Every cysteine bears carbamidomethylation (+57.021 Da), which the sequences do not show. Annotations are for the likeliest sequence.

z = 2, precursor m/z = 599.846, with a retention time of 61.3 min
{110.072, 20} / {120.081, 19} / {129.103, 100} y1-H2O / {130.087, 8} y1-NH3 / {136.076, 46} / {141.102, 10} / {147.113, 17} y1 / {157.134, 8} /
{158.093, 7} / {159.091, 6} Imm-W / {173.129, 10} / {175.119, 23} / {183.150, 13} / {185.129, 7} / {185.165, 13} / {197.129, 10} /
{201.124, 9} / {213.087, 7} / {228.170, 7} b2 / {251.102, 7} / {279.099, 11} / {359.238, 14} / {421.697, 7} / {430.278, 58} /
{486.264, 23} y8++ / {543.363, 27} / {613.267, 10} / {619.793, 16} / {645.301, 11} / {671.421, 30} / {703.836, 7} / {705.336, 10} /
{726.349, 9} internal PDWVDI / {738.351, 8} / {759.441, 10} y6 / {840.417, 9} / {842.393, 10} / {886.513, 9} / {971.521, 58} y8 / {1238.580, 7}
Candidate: KVPDWVDIVK (80%); else another sequence or form (20%)
Neutral mass: 1197.677 Da

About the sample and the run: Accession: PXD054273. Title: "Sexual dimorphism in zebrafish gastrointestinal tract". Sample from Danio rerio. Recorded for this sample: material: gastrointestinal tract. The enzyme used for digestion was trypsin. Tandem mass spectra were obtained on Q Exactive HF by means of HCD fragmentation.